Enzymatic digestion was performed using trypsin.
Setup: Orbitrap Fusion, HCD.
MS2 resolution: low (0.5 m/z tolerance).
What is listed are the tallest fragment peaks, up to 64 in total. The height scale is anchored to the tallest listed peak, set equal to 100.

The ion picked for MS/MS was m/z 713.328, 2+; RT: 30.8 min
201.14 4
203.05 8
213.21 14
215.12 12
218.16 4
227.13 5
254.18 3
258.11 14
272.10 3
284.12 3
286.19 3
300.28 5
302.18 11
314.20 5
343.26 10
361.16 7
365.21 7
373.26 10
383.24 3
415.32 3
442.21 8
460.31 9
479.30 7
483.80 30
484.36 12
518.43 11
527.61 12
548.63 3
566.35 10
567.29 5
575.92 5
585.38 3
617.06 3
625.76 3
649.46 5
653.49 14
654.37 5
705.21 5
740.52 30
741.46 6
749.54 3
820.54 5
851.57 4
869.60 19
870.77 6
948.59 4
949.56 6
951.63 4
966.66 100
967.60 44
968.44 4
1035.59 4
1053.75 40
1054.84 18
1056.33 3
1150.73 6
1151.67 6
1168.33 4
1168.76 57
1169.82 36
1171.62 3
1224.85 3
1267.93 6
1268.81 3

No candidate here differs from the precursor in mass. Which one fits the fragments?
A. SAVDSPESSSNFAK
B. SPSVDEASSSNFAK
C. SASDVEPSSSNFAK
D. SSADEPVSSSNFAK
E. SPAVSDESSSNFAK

SAVDSPESSSNFAK, choice A. Matched b and y ions stand at 16 for A, 7 for B, 11 for C, 7 for D and 9 for E.

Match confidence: 99%
Marked peaks: 218.16 y2 | 258.11 b3 | 365.21 y3 | 373.26 b4 | 442.21 b5-18 | 460.31 b5 | 479.30 y4 | 483.80 y9(2+) | 518.43 y10-18(2+) | 527.61 y10(2+) | 566.35 y5 | 653.49 y6 | 654.37 y6 M+1 | 740.52 y7 | 741.46 y7 M+1 | 851.57 y8-18 | 869.60 y8 | 870.77 y8 M+1 | 948.59 y9-18 | 949.56 y9-17 | 966.66 y9 | 967.60 y9 M+1 | 1035.59 y10-18 | 1053.75 y10 | 1054.84 y10 M+1 | 1150.73 y11-18 | 1151.67 y11-17 | 1168.76 y11 | 1169.82 y11 M+1